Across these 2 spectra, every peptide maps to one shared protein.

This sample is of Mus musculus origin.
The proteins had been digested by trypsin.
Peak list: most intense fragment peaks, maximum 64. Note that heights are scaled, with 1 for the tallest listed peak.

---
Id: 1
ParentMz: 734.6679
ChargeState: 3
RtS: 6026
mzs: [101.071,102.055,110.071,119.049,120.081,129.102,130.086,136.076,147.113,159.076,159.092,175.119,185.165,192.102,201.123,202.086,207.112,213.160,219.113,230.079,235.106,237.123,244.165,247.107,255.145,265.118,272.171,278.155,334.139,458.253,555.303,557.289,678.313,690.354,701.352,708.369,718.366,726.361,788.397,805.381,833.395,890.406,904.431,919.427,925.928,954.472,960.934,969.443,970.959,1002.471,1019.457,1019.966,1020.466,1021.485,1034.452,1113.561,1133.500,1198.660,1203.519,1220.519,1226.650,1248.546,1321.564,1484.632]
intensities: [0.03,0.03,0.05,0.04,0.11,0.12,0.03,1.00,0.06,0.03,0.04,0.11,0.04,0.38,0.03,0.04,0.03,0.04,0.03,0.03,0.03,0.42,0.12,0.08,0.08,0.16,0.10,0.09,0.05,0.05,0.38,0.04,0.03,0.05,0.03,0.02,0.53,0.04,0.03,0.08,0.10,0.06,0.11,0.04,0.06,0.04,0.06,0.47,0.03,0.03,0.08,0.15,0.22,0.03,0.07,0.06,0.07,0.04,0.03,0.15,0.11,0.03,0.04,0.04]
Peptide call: YTSAFRVEN[+0.9840]NDADYPWPR [high]; YTSAFRVENN[+0.9840]DADYPWPR [very low]
Labelled peaks for the leading candidate: E immonium = 102.06; F immonium = 120.08; Y immonium = 136.08; int(SA) = 159.08; W immonium = 159.09; y(1) = 175.12; int(AF) = 219.11; int(N[+0.9840]N) = 230.08; a(2) = 237.12; b(2)-H2O = 247.11; y(2)-NH3 = 255.15; b(2) = 265.12; y(2) = 272.17; y(4)++ = 278.16; b(3)-H2O = 334.14; y(3) = 458.25; y(4) = 555.30; y(5) = 718.37; b(6) = 726.36; y(6) = 833.40; y(14)++ = 890.41; y(7) = 904.43; y(15)++ = 925.93; b(8) = 954.47; y(16)-NH3++ = 960.93; y(16)++ = 969.44; y(8) = 1019.46; y(17)++ = 1019.97; y(17)++ M+1 = 1020.47; y(9) = 1133.50; b(13) = 1484.63

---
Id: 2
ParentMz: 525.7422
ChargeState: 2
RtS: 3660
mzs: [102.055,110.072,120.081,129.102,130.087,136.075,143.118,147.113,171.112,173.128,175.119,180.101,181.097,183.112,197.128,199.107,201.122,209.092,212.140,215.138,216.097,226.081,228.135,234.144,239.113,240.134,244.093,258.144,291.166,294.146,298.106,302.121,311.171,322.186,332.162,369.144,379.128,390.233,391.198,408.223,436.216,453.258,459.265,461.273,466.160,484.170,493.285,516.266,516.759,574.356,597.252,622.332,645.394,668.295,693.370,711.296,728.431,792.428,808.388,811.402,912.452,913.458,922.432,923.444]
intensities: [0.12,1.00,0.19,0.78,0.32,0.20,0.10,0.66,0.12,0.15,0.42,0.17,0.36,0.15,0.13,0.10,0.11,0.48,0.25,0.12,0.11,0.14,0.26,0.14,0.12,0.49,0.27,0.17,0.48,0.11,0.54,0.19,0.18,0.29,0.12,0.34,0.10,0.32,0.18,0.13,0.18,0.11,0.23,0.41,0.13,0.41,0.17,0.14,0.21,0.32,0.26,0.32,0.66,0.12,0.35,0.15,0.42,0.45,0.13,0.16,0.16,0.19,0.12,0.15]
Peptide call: EPLNLDAC[+47.9847]K [high]
Labelled peaks: a(1) = 102.06; y(1)-H2O = 129.10; y(1)-NH3 = 130.09; y(1) = 147.11; a(2) = 199.11; b(2)-H2O = 209.09; y(2) = 298.11; y(3) = 369.14; b(4)-H2O = 436.22; y(4)-H2O = 466.16; y(4) = 484.17; y(5) = 597.25; y(6) = 711.30

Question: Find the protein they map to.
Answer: Uroplakin-1b (Upk1b, Q9Z2C6).

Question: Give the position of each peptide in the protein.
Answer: YTSAFRVENNDADYPWPR (171-188), EPLNLDACK (198-206).

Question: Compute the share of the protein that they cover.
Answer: Residue count: 27 covered of 260 total (10%).